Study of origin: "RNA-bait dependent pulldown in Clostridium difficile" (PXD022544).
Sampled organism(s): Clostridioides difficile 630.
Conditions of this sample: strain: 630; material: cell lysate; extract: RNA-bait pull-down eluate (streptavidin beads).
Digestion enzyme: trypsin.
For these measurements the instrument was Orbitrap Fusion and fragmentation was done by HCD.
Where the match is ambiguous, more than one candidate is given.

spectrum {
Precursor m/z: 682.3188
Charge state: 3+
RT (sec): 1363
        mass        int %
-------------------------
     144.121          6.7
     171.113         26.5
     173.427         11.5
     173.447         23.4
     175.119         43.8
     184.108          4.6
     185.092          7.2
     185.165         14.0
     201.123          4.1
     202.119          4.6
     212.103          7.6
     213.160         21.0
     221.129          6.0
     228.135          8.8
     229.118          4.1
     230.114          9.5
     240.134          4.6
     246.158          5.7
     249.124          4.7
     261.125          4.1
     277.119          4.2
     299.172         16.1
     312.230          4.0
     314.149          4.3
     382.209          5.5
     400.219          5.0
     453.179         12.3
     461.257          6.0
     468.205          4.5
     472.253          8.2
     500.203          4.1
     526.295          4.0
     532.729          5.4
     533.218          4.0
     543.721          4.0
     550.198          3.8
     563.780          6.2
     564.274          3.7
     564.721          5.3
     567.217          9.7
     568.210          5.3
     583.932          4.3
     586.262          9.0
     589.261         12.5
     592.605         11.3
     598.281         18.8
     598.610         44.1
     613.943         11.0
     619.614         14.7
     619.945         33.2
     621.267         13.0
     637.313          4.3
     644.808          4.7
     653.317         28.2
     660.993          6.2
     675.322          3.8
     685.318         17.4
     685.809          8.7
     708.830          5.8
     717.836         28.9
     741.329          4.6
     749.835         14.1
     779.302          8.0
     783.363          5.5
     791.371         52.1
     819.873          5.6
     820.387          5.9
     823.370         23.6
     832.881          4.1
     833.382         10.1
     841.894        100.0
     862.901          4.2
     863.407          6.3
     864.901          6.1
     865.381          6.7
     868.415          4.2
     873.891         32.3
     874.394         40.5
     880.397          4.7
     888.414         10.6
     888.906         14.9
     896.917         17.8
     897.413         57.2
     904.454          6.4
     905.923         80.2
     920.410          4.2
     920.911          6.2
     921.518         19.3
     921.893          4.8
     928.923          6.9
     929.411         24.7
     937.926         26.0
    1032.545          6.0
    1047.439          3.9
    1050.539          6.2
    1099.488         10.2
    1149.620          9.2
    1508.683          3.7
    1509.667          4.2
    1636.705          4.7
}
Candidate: AVQTFEKLERM[+15.9949]ENM[+31.9898]DR
Certainty: fairly confident, 85%
Modifications: oxidation on M11 and dioxidation on M14
Formula: C83H137N25O31S2
Precursor error: -0.4 ppm
Share of listed intensity explained: 50%
Bond coverage: 11 of 15
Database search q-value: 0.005
Protein match: Polyribonucleotide nucleotidyltransferase (pnp, Q18BI4)
Taxon: Clostridioides difficile
Observed mass: 2043.935 Da
Identified fragments:
841.894: y(13)-CH4SO 2+
905.923: y(14)-CH4SO 2+
791.371: y(12)-CH4SO 2+
175.119: y(1)
874.394: y(13) 2+ 13C
873.891: y(13) 2+
717.836: y(11)-CH4SO 2+
653.317: y(10)-CH4SO 2+
171.113: b(2)
937.926: y(14) 2+
929.411: y(14)-NH3 2+
823.370: y(12) 2+
685.318: y(10) 2+
299.172: b(3)
749.835: y(11) 2+
621.267: y(9) 2+
453.179: y(3)
567.217: y(4)
779.302: y(6)-CH4SO
928.923: y(14)-H2O 2+
865.381: y(13)-NH3 2+
382.209: b(4)-H2O
532.729: y(8)-CH4SO 2+
564.721: y(8) 2+
400.219: b(4)
741.329: y(11)-NH3 2+
468.205: y(7)-CH4SO 2+
500.203: y(7) 2+
550.198: y(4)-NH3